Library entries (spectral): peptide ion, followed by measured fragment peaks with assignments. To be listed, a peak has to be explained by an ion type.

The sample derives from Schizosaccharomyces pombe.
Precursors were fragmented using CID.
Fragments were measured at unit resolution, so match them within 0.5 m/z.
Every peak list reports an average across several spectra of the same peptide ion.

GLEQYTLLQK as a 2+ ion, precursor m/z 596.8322
258.10 219 y2-NH3+
275.30 180 y2+
388.30 536 y3+
428.30 134 b4+
501.40 693 y4+
511.70 370 y8++
574.30 342 b5-NH3+
602.40 249 y5+
692.20 313 b6+
765.60 999 y6+
766.60 169 y6+ isotope
787.40 256 b7-H2O+
805.40 402 b7+
893.40 746 y7+
894.50 176 y7+ isotope
900.50 209 b8-H2O+
918.40 585 b8+
919.60 175 b8+ isotope
1022.50 252 y8+
1046.40 580 b9+
1047.50 178 b9+ isotope
Assignment confidence: high

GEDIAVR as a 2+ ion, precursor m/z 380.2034
159.20 60 a2+
175.20 104 y1+
187.10 160 b2+
274.20 103 y2+ or a3+
302.10 77 b3+
345.20 235 y3+
371.10 999 precursor-H2O++
415.10 108 b4+
458.40 111 y4+
486.30 69 b5+
567.30 75 b6-H2O+
573.40 565 y5+
574.50 67 y5+ isotope
585.30 58 b6+
Assignment confidence: high

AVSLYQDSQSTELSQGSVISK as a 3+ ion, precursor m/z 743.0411
347.30 277 y3+
446.40 138 y4+
533.50 190 y5+
590.40 563 y6+
591.40 113 y6+ isotope
646.50 383 b12-H2O++
655.50 121 b12++
662.30 201 b6+
712.00 519 b13++
718.30 372 y7+
719.40 131 y7+ isotope
777.50 110 b7+
805.40 366 y8+
810.50 114 b15-H2O++
847.80 495 y16++ or b16++
864.60 126 b8+
882.50 189 b17-H2O++
891.50 223 b17++
918.60 218 y9+
920.10 145 y17-H2O++
941.10 304 b18++
988.60 260 b19-H2O++
997.60 999 b19++
1020.20 211 y19-H2O++
1041.10 315 b20++
1079.50 115 b10+
1309.70 231 b12+
Assignment confidence: high

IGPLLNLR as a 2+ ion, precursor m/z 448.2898
258.20 23 y4++
353.30 60 a4+
363.30 999 y6++
381.20 42 b4+
391.90 93 y7++
515.30 240 y4+
516.40 38 y4+ isotope
628.40 33 y5+
725.40 72 y6+
726.50 17 y6+ isotope
782.50 75 y7+
783.50 19 y7+ isotope
Assignment confidence: high

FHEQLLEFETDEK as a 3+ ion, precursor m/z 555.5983
276.20 79 y2+
384.80 712 y6++ or b6++
391.20 127 y3+
449.30 625 y7++ or b7++
474.30 70 y4-H2O+
492.30 354 y4+
493.30 65 y4+ isotope
505.80 106 y8++
522.90 419 b8++
587.30 338 b9++
621.30 387 y5+
622.40 88 y5+ isotope
637.80 240 b10++
655.30 300 b5+
656.40 80 b5+ isotope
686.30 72 b11-H2O++
695.40 119 b11++
760.00 152 b12++
768.30 999 y6+
769.40 223 y6+ isotope
879.40 187 b7-H2O+ or y7-H2O+
897.40 909 y7+ or b7+
Assignment confidence: high

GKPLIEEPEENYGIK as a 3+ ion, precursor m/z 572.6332
186.20 53 b2+
317.20 90 y3+
384.20 46 b7++
475.40 999 y8++
509.40 110 b5+
510.50 31 b5+ isotope
530.90 87 y9-H2O++
539.90 111 y9++
594.40 51 y5+
604.10 87 y10++
621.30 35 b6-NH3+
638.30 86 b6+
639.40 46 b6+ isotope
660.80 95 y11++
723.20 124 y6+
757.10 162 y13-H2O++
766.10 560 y13++
767.50 393 b7+
785.40 89 b14++
852.40 35 y7+
949.40 170 y8+
950.30 68 y8+ isotope
Assignment confidence: high